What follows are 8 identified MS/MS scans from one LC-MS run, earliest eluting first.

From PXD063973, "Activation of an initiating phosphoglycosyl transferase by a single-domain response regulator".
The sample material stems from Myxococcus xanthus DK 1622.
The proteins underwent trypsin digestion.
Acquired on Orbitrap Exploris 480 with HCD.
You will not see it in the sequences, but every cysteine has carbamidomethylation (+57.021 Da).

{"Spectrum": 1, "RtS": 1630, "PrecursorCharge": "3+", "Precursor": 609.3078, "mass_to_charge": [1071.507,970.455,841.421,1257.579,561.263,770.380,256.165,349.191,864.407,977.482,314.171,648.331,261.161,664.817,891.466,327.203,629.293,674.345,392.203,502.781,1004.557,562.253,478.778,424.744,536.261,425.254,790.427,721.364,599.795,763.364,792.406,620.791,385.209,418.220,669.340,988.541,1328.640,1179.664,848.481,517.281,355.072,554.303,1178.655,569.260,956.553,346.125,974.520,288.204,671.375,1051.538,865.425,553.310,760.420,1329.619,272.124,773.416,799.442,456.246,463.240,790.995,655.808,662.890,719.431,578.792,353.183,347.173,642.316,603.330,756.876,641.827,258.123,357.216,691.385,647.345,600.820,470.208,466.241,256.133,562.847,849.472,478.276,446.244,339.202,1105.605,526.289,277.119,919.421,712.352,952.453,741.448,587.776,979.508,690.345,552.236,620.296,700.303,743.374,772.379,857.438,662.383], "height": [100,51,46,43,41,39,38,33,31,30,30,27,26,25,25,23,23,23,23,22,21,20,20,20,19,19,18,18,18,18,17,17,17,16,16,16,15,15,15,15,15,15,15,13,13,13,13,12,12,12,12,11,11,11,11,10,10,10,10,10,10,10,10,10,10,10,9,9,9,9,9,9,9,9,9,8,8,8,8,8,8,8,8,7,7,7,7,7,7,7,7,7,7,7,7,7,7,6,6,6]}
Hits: {"LEAALAWTEATDEHIR": 0.99}
Precursor error: +0.5 ppm
Measured neutral mass: 1824.902 Da
Fragment assignments: 1071.507 (y9+); 970.455 (y8+); 841.421 (y7+); 1257.579 (y10+); 770.380 (y6+); 256.165 (int(AAL)); 314.171 (b3+); 664.817 (y11++); 327.203 (int(AALA)); 629.293 (y10++); 536.261 (y9++); 425.254 (y3+); 721.364 (y12++); 792.406 (y14++); 620.791 (y10-NH3++); 385.209 (b4+); 669.340 (y5+); 1328.640 (y11+); 554.303 (y4+); 346.125 (int(TDE)); 288.204 (y2+); 272.124 (int(EAA)); 655.808 (y11-H2O++); 756.876 (y13++); 357.216 (a4+); 712.352 (y12-H2O++); 952.453 (y8-H2O+); 620.296 (y10-H2O++)

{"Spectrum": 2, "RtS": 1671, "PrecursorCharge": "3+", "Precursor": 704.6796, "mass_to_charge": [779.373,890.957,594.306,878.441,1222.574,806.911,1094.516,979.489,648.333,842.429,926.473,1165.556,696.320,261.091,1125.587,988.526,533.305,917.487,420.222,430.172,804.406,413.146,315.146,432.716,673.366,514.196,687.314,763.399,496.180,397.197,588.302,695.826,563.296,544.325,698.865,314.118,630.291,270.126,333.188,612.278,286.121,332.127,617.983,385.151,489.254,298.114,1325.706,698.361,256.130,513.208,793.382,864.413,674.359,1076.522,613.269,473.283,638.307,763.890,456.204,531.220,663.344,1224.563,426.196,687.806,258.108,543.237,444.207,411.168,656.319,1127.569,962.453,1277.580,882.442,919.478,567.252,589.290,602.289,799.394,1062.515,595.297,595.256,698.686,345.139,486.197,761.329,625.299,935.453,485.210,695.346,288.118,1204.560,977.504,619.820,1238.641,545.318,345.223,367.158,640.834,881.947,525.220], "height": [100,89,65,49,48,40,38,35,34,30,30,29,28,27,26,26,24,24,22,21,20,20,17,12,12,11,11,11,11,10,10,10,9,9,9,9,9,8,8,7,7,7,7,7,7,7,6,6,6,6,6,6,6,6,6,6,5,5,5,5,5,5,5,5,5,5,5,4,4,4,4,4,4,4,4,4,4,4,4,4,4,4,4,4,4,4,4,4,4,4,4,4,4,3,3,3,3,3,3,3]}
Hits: {"EMAPASEASIHALMEAQVAR": 0.90, "EMAPASEGTIHALMEAQVAR": 0.05}
Precursor error: +1.4 ppm
Measured neutral mass: 2111.017 Da
Fragment assignments for the first candidate: 890.957 (y17++); 594.306 (y17+++); 806.911 (y15++); 842.429 (y16++); 926.473 (y18++); 261.091 (b2+); 1125.587 (y10+); 988.526 (y9+); 917.487 (y8+); 804.406 (y7+); 673.366 (y6+); 763.399 (y14++); 563.296 (y10++); 544.325 (y5+); 314.118 (b3-H2O+); 332.127 (b3+); 617.983 (y18+++); 1325.706 (y12+); 256.130 (int(PAS)); 473.283 (y4+); 411.168 (b4-H2O+); 882.442 (y17-NH3++); 288.118 (int(ASE)); 345.223 (y3+); 881.947 (y17-H2O++)
Likely co-fragmented peptide: WGADTVMDLSTGR, 2+, precursor 704.83. Ions: 315.146 (b3+); 333.188 (y3+); 420.222 (y4+); 430.172 (b4+); 531.220 (b5+); 533.305 (y5+); 630.291 (b6+); 648.333 (y6+); 761.329 (b7+); 779.373 (y7+); 878.441 (y8+); 979.489 (y9+); 1094.516 (y10+); 1165.556 (y11+); 1222.574 (y12+)

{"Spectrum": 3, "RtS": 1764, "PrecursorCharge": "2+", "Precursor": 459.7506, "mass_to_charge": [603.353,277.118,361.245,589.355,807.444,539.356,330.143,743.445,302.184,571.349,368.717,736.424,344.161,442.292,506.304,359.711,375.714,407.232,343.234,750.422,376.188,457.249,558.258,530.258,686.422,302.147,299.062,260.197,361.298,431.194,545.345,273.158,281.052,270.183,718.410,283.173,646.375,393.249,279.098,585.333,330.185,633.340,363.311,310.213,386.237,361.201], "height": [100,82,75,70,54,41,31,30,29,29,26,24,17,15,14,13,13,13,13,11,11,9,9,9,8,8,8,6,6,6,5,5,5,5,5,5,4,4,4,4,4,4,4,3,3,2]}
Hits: {"[-17.0265]-QAFEVLTK": 0.85}
Precursor error: +0.9 ppm
Measured neutral mass: 917.487 Da
Fragment assignments: 361.245 (y3+); 589.355 (y5+); 330.143 (b3+); 571.349 (y5-H2O+); 368.717 (y6++); 736.424 (y6+); 359.711 (y6-H2O++); 343.234 (y3-H2O+); 376.188 (int(FEV)); 558.258 (b5+); 530.258 (a5+); 302.147 (a3+); 718.410 (y6-H2O+)

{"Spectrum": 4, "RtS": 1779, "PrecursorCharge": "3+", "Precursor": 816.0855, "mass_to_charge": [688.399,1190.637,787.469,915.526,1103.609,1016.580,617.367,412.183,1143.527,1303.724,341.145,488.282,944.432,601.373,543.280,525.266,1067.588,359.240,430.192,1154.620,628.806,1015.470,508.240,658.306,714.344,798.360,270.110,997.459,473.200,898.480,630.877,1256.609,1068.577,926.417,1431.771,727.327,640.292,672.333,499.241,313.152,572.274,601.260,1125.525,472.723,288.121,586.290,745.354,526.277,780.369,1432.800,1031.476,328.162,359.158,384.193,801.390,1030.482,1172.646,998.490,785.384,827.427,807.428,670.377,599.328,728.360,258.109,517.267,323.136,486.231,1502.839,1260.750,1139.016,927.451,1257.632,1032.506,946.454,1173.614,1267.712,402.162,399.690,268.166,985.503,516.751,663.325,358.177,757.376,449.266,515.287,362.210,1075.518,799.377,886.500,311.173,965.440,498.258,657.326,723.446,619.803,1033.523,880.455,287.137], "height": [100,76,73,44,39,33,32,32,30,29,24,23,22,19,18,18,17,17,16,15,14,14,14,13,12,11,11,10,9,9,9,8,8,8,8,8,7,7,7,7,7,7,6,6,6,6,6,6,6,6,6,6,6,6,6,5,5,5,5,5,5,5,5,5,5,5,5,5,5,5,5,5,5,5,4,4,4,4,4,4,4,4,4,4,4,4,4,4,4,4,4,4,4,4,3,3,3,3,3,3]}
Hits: {"EGTAALDSAQAQLSSTQVSLELAR": 0.99}
Precursor error: -0.0 ppm
Measured neutral mass: 2445.235 Da
Fragment assignments: 688.399 (y6+); 1190.637 (y11+); 787.469 (y7+); 915.526 (y8+); 1103.609 (y10+); 1016.580 (y9+); 412.183 (b5-H2O+); 1143.527 (b12+); 1303.724 (y12+); 341.145 (b4-H2O+); 488.282 (y4+); 944.432 (b10+); 601.373 (y5+); 543.280 (b6+); 525.266 (b6-H2O+); 359.240 (y3+); 430.192 (b5+); 1015.470 (b11+); 658.306 (b7+); 798.360 (b9-H2O+); 270.110 (b3-H2O+); 997.459 (b11-H2O+); 1256.609 (b13+); 926.417 (b10-H2O+); 1431.771 (y13+); 727.327 (b8-H2O+); 640.292 (b7-H2O+); 1125.525 (b12-H2O+); 288.121 (b3+); 328.162 (int(QAQ)); 359.158 (b4+); 1172.646 (y11-H2O+); 807.428 (y15-NH3++); 1502.839 (y14+); 1173.614 (y11-NH3+); 402.162 (int(DSAQ)); 449.266 (y8-H2O++); 515.287 (a6+); 287.137 (int(SAQ))

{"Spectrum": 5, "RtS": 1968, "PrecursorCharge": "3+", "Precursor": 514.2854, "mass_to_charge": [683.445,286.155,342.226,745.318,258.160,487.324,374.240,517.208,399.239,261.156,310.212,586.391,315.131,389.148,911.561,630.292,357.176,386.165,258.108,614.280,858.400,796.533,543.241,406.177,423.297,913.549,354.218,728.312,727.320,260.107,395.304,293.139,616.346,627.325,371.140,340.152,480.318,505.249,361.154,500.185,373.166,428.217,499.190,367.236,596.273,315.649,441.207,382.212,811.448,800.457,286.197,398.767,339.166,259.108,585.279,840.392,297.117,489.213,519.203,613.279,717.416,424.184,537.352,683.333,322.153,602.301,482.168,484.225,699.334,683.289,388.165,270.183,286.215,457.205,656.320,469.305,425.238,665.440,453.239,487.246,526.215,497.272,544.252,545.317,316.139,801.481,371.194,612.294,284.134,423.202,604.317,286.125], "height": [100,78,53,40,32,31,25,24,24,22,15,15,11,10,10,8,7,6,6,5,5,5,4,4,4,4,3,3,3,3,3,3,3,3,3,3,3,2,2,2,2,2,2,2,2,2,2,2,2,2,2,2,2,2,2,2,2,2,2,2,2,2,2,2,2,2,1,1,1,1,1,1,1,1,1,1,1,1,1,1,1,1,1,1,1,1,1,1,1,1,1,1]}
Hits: {"MAGEQIDIPVIIGGK": 0.99}
Precursor error: +0.8 ppm
Measured neutral mass: 1539.834 Da
Fragment assignments: 683.445 (y7+); 342.226 (y7++); 745.318 (b7+); 487.324 (y5+); 374.240 (y4+); 517.208 (b5+); 261.156 (y3+); 310.212 (int(IPV)); 586.391 (y6+); 315.131 (int(GEQ)); 389.148 (b4+); 911.561 (y9+); 630.292 (b6+); 357.176 (int(QID)); 386.165 (int(AGEQ)); 258.108 (int(EQ)); 858.400 (b8+); 796.533 (y8+); 423.297 (int(IPVI)); 260.107 (b3+); 371.140 (b4-H2O+); 480.318 (int(PVIIG)); 361.154 (a4+); 500.185 (b5-NH3+); 428.217 (int(GEQI)); 398.767 (y8++); 840.392 (b8-H2O+); 297.117 (int(GEQ-H2O)); 489.213 (a5+); 602.301 (a6+); 425.238 (int(DIPV)); 371.194 (int(EQI))

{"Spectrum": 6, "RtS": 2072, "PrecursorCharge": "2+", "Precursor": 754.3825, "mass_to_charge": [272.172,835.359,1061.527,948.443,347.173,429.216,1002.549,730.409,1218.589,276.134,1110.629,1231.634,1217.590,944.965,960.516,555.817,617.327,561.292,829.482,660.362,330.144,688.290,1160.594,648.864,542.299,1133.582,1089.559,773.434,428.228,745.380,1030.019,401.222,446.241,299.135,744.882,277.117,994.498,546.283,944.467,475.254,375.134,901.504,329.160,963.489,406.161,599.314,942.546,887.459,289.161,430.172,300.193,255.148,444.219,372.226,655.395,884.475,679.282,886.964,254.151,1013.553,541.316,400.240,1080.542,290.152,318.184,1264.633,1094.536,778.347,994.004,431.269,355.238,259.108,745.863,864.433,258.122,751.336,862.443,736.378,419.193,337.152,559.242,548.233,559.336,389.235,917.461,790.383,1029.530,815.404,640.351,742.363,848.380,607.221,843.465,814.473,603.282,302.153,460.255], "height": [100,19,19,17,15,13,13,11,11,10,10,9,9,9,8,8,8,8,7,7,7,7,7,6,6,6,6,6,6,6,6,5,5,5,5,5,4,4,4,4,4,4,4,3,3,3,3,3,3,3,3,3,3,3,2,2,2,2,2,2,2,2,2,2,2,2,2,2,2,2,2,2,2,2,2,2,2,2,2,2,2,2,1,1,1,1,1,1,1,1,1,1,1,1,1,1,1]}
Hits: {"AAFEEMVLAAAADAK": 0.90}
Precursor error: +7.7 ppm
Measured neutral mass: 1506.750 Da
Fragment assignments: 730.409 (y8+); 1218.589 (y12+); 960.516 (y10+); 617.327 (y7+); 829.482 (y9+); 1089.559 (y11+); 745.380 (precursor-H2O++); 546.283 (y6+); 944.467 (b9-H2O+); 475.254 (y5+); 599.314 (y7-H2O+); 679.282 (b6+); 290.152 (b3+); 778.347 (b7+); 745.863 (precursor-NH3++); 419.193 (b4+); 548.233 (b5+)
Likely co-fragmented peptide: QFAVLLFEDGDPR, 2+, precursor 753.88. Ions: 272.172 (y2+); 276.134 (b2+); 347.173 (b3+); 444.219 (y4+); 446.241 (b4+); 688.290 (y6+); 835.359 (y7+); 948.443 (y8+); 1061.527 (y9+); 1160.594 (y10+); 1231.634 (y11+)

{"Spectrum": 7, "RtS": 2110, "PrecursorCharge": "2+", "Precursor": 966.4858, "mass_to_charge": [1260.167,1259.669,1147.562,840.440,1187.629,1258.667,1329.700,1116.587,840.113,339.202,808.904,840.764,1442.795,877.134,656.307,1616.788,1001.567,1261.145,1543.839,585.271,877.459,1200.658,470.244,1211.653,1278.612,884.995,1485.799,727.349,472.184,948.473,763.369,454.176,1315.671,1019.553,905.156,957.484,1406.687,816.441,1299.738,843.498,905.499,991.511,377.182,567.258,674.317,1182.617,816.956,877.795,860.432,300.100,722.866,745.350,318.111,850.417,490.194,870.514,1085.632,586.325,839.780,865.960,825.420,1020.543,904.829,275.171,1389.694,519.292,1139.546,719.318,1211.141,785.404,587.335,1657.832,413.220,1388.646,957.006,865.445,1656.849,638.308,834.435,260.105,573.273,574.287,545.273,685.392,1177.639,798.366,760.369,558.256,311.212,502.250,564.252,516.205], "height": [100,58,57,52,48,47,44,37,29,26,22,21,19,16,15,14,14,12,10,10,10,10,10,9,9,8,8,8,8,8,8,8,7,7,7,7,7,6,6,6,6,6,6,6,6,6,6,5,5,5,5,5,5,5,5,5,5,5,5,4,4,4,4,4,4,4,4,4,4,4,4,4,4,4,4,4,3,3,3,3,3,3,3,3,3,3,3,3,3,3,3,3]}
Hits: {"MAIPIQMPSLSPTMTEGK": 0.90}
Precursor error: +0.2 ppm
Measured neutral mass: 1930.957 Da
Fragment assignments: 1147.562 (y11+); 808.904 (y15++); 1616.788 (y15+); 1278.612 (y12+); 763.369 (y7+); 957.484 (precursor-H2O++); 1406.687 (y13+); 745.350 (y7-H2O+); 785.404 (b7+); 413.220 (b4+); 1388.646 (y13-H2O+); 865.445 (y16++); 574.287 (y11++); 760.369 (y14++)

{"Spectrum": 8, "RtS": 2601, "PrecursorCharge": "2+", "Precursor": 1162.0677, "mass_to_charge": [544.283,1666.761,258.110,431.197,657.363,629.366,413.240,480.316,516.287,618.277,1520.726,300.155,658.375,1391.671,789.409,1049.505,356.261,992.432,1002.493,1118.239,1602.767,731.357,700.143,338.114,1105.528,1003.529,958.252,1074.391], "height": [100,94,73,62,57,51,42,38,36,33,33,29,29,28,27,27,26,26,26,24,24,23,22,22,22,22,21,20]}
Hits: {"MLADLIPTFDTINM[+15.9949]IGGEVEQ": 0.90}
Precursor error: +3.7 ppm
Measured neutral mass: 2322.121 Da
Fragment assignments: 544.283 (b5+); 1666.761 (y15+); 258.110 (y2-H2O+); 431.197 (b4+); 657.363 (b6+); 629.366 (a6+); 413.240 (int(LADL)); 516.287 (a5+); 618.277 (y6+); 300.155 (int(LAD)); 992.432 (y9+); 1602.767 (y15-CH4SO+); 731.357 (y7+); 1105.528 (y10+)